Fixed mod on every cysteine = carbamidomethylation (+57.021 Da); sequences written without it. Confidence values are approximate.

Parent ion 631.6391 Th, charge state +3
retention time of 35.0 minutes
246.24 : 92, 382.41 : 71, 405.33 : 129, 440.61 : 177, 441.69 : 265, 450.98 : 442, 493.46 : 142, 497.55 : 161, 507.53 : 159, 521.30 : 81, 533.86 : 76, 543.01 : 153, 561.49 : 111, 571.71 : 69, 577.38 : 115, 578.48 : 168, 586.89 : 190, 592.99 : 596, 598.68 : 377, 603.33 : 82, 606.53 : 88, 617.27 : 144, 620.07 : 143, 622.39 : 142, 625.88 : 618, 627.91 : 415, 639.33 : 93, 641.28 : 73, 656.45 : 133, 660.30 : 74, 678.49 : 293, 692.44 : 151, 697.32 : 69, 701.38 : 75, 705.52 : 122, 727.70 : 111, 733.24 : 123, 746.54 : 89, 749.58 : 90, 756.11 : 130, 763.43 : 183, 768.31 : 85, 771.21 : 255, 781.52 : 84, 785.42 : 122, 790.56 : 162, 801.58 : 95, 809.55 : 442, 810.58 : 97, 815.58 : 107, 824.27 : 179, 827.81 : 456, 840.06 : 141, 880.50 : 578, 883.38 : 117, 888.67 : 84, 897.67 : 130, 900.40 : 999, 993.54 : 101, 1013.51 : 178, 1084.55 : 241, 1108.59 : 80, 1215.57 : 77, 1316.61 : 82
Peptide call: QRQGGEEDIAMTHGHKV
Estimated confidence: very high, 99%
Molecular formula: C77H125N27O27S | Monoisotopic mass: 1891.8959 Da | Share of listed intensity explained: 58% | Measured neutral mass: 1891.895 Da
Ions assigned:
ion	m/z
b8	900.40
precursor-H2O(3+)	625.88
b16(3+)	592.99
y8	880.50
b8(2+)	450.98
y7	809.55
y6	678.49
b8-H2O(2+)	441.69
b10	1084.55
b9	1013.51
y9(2+)	497.55
b9(2+)	507.53
b10(2+)	543.01
b6	656.45
b14(2+)	756.11
y7(2+)	405.33
b7	785.42
y16(2+) or b8-NH3	883.38
y5	577.38
b13(2+)	727.70
b15-H2O(2+)	815.58
y9	993.54
y7 isotope	810.58
b6-NH3	639.33
y2	246.24
b16(2+)	888.67
b12	1316.61
y10	1108.59
b11	1215.57
b10-H2O(2+)	533.86
y6-H2O	660.30

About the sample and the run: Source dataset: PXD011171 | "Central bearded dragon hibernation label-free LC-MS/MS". Sample origin: Pogona vitticeps. Protease: trypsin. Note that the instrument was Orbitrap Fusion Lumos. The fragment scans are low resolution (about ±0.5 m/z).